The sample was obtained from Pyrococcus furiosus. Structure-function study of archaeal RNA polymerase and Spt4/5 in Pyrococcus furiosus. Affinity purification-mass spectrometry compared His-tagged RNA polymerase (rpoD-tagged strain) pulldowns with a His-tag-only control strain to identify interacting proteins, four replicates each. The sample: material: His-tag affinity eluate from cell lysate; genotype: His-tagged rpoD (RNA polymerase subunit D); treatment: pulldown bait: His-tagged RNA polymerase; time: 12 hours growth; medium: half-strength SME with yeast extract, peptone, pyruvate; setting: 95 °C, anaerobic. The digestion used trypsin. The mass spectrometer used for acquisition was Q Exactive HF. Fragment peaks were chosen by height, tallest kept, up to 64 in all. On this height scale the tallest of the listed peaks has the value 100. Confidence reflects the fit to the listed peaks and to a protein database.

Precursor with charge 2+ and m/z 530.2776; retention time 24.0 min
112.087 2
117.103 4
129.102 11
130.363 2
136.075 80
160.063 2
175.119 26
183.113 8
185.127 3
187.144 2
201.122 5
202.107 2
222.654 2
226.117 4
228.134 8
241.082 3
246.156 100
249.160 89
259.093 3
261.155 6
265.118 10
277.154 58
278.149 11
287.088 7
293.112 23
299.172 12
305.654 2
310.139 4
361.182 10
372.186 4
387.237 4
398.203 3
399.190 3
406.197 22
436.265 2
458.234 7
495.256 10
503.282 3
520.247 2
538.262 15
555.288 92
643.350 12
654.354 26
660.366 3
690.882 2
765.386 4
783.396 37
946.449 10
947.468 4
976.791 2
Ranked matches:
1) IYEVPPDAR, probability 99%
Calculated monoisotopic mass: 1058.5397 Da; Precursor error: +0.9 ppm; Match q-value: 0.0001; From protein: tRNA(Ile2) 2-agmatinylcytidine synthetase TiaS (tiaS, A0A5C0XU96); Protein positions: 396-404; Organism: Pyrococcus furiosus; Neutral mass: 1058.541 Da; Order not fixed by the main ion series: I1-Y2
Peak labels:
immonium R-NH3	112.087
immonium Y	136.075
y1	175.119
y2	246.156
a2	249.160
internal YE-CO	265.118
b2	277.154
y5²⁺	278.149
internal YE	293.112
internal PPD	310.139
y3	361.182
b3	406.197
y4	458.234
y5-NH3	538.262
y5	555.288
y6	654.354
y7-H2O	765.386
y7	783.396